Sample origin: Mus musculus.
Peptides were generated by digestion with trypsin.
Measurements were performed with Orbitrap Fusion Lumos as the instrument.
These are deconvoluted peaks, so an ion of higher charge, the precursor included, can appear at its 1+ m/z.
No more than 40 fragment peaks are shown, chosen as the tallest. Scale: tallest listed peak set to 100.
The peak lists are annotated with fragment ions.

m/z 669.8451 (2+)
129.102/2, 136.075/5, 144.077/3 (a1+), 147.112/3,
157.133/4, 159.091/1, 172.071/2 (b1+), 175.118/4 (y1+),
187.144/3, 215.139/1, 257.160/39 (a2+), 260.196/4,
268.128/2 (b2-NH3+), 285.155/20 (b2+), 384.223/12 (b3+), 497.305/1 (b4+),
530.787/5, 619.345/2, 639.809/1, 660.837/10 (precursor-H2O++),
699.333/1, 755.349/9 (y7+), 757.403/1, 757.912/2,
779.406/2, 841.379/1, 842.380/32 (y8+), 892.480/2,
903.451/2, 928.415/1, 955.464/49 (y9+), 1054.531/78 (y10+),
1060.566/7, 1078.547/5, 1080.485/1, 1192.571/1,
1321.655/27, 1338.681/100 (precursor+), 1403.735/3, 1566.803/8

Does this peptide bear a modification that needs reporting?
Yes, it bears carbamidomethylation on the N-terminus.

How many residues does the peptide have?
Residue count: 12.

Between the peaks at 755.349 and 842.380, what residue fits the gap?
They sit 87.031 apart, and that matches serine (S) (residue mass 87.032).

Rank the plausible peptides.
[+57.0215]-NIVLSGGSTMFR [fairly high, 85%]; something else [very low, 15%]

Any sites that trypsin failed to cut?
Missed cleavages: none.

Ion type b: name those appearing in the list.
b1, b2, b3 and b4.